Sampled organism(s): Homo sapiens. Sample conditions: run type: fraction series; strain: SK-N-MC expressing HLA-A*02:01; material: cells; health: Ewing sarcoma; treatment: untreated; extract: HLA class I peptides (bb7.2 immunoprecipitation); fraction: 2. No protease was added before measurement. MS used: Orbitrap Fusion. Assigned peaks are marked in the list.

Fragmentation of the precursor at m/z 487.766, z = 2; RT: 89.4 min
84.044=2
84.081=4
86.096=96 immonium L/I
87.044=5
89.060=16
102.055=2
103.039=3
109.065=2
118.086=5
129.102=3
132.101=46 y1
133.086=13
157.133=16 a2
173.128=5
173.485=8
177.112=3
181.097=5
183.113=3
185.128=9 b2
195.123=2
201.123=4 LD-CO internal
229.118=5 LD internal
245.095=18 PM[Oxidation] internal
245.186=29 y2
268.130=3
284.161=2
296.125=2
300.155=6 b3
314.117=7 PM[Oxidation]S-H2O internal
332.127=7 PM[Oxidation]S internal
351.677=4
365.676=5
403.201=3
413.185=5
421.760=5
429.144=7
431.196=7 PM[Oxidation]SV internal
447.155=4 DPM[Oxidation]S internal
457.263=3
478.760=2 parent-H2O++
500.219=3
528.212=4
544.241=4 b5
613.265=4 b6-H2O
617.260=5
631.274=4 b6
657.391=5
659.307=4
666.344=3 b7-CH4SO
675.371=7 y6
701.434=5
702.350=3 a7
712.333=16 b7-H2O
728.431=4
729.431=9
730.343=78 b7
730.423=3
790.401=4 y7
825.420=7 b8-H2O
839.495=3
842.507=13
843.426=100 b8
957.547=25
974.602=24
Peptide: ALDPM[Oxidation]SVLL (prob. 0.99)
Elemental formula: C43H75N9O14S
Monoisotopic mass: 973.5154 Da